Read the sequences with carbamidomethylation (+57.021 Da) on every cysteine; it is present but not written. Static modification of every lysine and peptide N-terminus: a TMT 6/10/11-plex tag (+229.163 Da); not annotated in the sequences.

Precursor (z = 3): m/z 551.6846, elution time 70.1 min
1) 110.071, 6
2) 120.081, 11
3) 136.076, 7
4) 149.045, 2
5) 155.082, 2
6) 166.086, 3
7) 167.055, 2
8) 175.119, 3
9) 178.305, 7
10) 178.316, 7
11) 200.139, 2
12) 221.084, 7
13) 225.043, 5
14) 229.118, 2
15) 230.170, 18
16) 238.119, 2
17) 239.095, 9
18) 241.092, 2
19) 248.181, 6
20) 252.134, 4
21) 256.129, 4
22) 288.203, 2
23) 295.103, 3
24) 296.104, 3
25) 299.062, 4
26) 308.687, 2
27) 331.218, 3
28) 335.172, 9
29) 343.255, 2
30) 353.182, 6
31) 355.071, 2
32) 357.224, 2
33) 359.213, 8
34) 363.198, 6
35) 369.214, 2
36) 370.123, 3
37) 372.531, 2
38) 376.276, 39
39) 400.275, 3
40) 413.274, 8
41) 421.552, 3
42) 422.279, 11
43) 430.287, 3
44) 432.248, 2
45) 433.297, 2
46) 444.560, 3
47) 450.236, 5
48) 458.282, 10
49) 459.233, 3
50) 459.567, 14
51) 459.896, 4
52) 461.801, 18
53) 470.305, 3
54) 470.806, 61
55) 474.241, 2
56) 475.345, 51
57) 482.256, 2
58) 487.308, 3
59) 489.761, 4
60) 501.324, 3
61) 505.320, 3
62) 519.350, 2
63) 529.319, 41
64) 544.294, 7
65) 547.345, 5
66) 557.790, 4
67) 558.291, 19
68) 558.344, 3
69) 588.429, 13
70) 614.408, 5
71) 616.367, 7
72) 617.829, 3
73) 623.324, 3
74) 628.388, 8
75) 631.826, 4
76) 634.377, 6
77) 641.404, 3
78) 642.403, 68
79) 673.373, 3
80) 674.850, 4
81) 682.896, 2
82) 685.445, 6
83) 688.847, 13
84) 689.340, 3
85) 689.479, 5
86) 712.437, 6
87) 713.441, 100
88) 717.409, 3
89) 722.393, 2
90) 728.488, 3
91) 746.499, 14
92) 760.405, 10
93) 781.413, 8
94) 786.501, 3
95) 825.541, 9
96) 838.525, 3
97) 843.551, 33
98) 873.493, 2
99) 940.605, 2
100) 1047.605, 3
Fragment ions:
- 155.082: PG internal
- 230.170: tag ion
- 238.119: PGT-H2O internal
- 252.134: PPG internal
- 256.129: PGT internal
- 331.218: a1
- 353.182: PPGT internal
- 359.213: b1
- 369.214: PGTI internal
- 376.276: y1
- 413.274: y6-H2O++
- 422.279: y6++
- 430.287: a2
- 458.282: b2
- 461.801: y7-H2O++
- 470.806: y7++
- 475.345: y2
- 501.324: a3
- 529.319: b3
- 588.429: y3
- 614.408: a4
- 642.403: b4
- 685.445: a5
- 689.479: y4
- 713.441: b5
- 728.488: y5-H2O
- 746.499: y5
- 825.541: y6-H2O
- 843.551: y6
- 940.605: y7
- 1047.605: b9-H2O
Assignment: EVALAPPGTIVK (confidence 99%)
Modifications: only the fixed ones; Elemental formula: C71[13C]8H135N15[15N]2O20; Share of listed intensity explained: 64%; Cleavages seen: 11 of 11; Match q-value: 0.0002; Observed mass: 1652.032 Da; Residues whose order the peaks leave open: none

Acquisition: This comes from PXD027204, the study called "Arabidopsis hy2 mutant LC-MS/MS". Sample: Arabidopsis thaliana. Experimental condition: strain: Col-4; material: seedlings; genotype: wild type; medium: half-strength Murashige and Skoog, 1% sucrose, agar; fraction: 5. Cleaved with trypsin. Mass spectrometer Orbitrap Fusion Lumos, fragmentation HCD.